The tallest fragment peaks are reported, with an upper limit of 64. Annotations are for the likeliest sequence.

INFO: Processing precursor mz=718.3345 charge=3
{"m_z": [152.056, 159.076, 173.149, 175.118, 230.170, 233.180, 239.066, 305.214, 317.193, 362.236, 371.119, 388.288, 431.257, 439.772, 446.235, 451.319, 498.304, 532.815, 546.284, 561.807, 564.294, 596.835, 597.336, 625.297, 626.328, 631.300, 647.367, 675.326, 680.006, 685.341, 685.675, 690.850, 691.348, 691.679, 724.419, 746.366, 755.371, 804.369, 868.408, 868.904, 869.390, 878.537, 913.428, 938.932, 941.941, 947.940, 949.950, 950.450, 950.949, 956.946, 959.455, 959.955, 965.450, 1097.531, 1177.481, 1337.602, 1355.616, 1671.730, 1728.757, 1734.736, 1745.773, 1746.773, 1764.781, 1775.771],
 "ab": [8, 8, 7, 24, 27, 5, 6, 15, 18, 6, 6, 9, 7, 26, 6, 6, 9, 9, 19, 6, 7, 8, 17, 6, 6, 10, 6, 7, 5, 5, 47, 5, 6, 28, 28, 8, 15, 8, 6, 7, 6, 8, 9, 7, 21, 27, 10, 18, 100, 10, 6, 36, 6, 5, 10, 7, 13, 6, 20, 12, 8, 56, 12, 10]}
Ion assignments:
- y1 +R, 175.118
- y3 +AA, 317.193
- y4 +E, 446.235
- y5 +K[TMTpro], 878.537
- y5^2+, 439.772
- y7^2+ +ED, 561.807
- y8^2+ +E, 626.328
- y9^2+ +E, 690.850
- y10^2+ +E, 755.371
- b1 +[TMTpro]-G, 362.236
- y10-H2O^2+, 746.366
- b2-H3PO4, 431.257
- b3-H3PO4, 546.284
- b4-H3PO4, 675.326
- b5-H3PO4, 804.369
- b8-H3PO4, 1177.481
- parent-H3PO4^3+, 685.675
- whole tag, 305.214
- y9^2+ iso1, 691.348
Proposed sequence: [TMTpro]-GS[Phospho]DEEEEDK[TMTpro]EAAR
Certainty: confident, 99%
Modifications: a TMTpro tag on the N-terminus, phosphorylation on S2 and a TMTpro tag on K9
Share of listed intensity explained: 28%
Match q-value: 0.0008
Organism: Mus musculus
Specificity: one end was not made by the enzyme
Stretches of unproven order: S2-D3, E7-D8

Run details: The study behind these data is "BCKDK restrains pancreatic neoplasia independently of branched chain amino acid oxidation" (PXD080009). Sample: Mus musculus. Pancreas ground under liquid nitrogen, lysed with SDC, S-trap tryptic digestion, TMTpro 16-plex labelling, Fe-NTA phosphopeptide enrichment, nanoLC Orbitrap Fusion Lumos with FAIMS, DDA hrMS2. Sample details: material: pancreas tissue; extract: phosphopeptide enrichment (Fe-NTA). Peptides were generated by digestion with trypsin. Instrument: Orbitrap Fusion Lumos (fragmentation by HCD).